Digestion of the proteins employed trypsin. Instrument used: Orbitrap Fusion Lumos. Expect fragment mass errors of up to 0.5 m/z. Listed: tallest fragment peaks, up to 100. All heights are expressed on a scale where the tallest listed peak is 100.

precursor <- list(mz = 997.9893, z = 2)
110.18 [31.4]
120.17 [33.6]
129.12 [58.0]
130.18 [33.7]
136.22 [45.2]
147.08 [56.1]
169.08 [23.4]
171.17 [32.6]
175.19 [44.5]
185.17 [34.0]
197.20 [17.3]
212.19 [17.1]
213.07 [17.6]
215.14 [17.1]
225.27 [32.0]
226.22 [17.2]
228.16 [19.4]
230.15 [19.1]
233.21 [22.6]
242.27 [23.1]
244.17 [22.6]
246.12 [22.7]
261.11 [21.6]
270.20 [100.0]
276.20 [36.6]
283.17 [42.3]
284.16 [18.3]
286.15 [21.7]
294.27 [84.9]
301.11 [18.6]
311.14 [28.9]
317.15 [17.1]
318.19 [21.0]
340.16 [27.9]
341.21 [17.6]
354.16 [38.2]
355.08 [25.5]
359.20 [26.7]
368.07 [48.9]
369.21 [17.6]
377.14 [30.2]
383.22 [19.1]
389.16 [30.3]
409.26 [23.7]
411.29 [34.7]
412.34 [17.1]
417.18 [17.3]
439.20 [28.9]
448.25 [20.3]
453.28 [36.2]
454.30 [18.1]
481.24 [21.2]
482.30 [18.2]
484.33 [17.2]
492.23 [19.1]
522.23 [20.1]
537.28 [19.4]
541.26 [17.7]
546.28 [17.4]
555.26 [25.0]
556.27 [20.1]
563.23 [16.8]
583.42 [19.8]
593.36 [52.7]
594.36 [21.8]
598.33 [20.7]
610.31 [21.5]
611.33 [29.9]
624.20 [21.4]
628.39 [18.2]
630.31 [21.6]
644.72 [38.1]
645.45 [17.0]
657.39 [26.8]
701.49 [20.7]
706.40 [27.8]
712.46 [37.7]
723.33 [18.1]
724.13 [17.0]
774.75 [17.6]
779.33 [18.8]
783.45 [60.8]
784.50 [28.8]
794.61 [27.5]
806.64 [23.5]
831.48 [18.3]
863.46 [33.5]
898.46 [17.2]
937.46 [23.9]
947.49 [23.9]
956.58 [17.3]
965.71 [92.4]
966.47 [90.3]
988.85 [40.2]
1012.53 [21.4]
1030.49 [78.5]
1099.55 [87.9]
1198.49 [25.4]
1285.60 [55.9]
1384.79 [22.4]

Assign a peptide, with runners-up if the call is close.
LGVLGDWSHPYLTM[Oxidation]DFK
P(correct): 0.99
Competing matches: nothing close

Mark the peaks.
- immonium H, 110.18
- immonium F, 120.17
- y1-18, 129.12
- immonium Y, 136.22
- y1, 147.08
- b2, 171.17
- a3, 242.27
- b3, 270.20
- y2-18, 276.20
- y2, 294.27
- b4, 383.22
- y3, 409.26
- b6-18, 537.28
- b6, 555.26
- y4, 556.27
- y5, 657.39
- b7-18, 723.33
- y14^2, 863.46
- a9, 937.46
- b9-18, 947.49
- parent-18^2, 988.85
- y8-18, 1012.53
- y8, 1030.49

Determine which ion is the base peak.
m/z 270.20 represents b3, namely the first 3 residues (LGV), charge 1+.

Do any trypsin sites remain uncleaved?
No site was missed.

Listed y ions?
y1, y2, y3, y4, y5, y8 and y14.

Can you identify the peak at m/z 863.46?
It is y14^2 at m/z 863.46: the last 14 residues (LGDWSHPYLTMDFK), charge 2+.